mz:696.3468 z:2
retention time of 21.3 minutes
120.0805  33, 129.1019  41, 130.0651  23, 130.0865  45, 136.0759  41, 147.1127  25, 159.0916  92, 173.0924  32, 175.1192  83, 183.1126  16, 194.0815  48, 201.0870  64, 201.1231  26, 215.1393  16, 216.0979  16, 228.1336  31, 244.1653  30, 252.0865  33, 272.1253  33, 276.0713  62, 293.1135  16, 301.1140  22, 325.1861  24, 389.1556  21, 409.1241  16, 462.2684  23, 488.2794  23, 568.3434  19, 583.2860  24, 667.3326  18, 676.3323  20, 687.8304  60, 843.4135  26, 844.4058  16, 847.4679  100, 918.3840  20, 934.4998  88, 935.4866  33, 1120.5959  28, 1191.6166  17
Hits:
1. AEAWSPYVVVDR | probable
Matched intensity: 41%
Cleavages seen: 6 of 11
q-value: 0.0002
Fragment assignments: 136.0759 (Imm-Y) | 159.0916 (Imm-W) | 173.0924 (a2) | 175.1192 (y1) | 201.0870 (b2) | 272.1253 (b3) | 488.2794 (y4) | 847.4679 (y7) | 934.4998 (y8) | 1191.6166 (y10)

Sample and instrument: The proteins were cleaved with trypsin. Acquisition details: instrument Q Exactive HF, fragmentation HCD.